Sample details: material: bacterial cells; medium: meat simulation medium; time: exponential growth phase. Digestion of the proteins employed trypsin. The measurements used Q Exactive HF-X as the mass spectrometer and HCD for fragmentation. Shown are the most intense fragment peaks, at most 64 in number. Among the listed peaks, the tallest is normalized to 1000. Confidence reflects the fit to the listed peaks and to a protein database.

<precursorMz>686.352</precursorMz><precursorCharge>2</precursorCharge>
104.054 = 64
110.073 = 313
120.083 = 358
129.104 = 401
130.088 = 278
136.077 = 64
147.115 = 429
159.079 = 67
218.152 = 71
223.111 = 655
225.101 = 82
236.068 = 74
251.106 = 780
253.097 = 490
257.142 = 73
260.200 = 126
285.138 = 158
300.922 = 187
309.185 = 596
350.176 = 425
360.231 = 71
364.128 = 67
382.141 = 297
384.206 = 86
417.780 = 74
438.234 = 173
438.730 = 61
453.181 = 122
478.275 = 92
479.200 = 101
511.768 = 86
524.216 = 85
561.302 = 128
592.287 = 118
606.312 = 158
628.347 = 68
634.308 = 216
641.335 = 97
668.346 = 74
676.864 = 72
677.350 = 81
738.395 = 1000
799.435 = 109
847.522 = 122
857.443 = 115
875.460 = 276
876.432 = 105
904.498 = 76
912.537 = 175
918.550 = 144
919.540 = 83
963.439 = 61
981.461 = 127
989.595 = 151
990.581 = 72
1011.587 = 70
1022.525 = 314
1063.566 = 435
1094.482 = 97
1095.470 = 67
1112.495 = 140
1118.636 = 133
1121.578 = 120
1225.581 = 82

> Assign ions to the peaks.
y1+: 147.115
y2+: 260.200
y4+: 478.275
y5+: 641.335
y6+: 738.395
y7+: 875.460
y7++: 438.234
y8+: 1022.525
y8++: 511.768
y9+: 1121.578
y9++: 561.302
b2+: 251.106
b3+: 350.176
b5+: 634.308
b8+: 981.461
b9+: 1112.495
b10+: 1225.581
y1-H2O+: 129.104
y1-NH3+: 130.088
y7-H2O+: 857.443
b8-H2O+: 963.439
b9-H2O+: 1094.482
a2+: 223.111
a5+: 606.312
prec-H2O++: 677.350
int. FH-CO: 257.142
int. FH: 285.138
int. VFH: 384.206
int. PYSM: 479.200
int. PYSMI: 592.287
immonium M: 104.054
immonium H: 110.073
immonium F: 120.083
immonium Y: 136.077

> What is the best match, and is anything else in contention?
SYVFHPYSMIK, confident, 99%
Further peaks fit a co-eluting peptide: DHEAAFLAGVAAAK (2+), giving y2+ 218.152, b2+ 253.097, y4+ 360.231, b3+ 382.141, b4+ 453.181, b5+ 524.216, y10+ 918.550, y11+ 989.595, y12+ 1118.636